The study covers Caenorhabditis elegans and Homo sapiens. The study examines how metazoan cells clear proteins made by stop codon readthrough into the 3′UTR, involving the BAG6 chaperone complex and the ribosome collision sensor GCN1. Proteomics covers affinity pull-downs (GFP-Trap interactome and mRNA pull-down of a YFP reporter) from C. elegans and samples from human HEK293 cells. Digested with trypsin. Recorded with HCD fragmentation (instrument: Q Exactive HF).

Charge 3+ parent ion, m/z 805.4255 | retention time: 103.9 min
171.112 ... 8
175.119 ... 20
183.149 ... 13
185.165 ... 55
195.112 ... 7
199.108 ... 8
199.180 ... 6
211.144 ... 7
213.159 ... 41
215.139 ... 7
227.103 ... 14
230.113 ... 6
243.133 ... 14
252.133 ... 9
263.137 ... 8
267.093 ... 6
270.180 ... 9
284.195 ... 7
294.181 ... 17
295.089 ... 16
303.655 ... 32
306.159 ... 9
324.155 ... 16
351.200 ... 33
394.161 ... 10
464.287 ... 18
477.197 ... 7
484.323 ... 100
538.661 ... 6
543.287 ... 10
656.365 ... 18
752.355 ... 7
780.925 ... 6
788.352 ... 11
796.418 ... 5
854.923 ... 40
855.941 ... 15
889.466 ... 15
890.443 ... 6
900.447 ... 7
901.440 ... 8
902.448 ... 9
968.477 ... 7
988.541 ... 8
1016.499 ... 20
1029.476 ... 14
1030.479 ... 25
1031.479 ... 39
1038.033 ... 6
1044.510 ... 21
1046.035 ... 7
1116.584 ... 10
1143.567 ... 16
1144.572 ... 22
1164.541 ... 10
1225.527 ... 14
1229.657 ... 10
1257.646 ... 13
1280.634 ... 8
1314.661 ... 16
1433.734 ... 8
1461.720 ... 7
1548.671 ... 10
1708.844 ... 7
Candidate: LVLGPPEPPFSHVC(cam)Q(deam)VGDPVLR
Posterior probability: 90%
Next best: none found
PTMs: carbamidomethylation on C14 and deamidation on Q15
Elemental formula: C110H172N28O31S
Mass error: +3.4 ppm
Bond coverage: 9 of 21
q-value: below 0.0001
Protein match: Peptide deformylase, mitochondrial (PDF, Q9HBH1)
Species: Homo sapiens
Fragment assignments:
m/z 175.119: y1
m/z 185.165: a2
m/z 213.159: b2
m/z 252.133: internal GPP
m/z 270.180: internal VLG
m/z 324.155: internal PPE
m/z 484.323: y4
m/z 656.365: y6
m/z 854.923: y15++
m/z 1016.499: y18++
m/z 1044.510: y9
m/z 1143.567: y10
m/z 1144.572: y10 isotope
m/z 1280.634: y11
m/z 1708.844: y15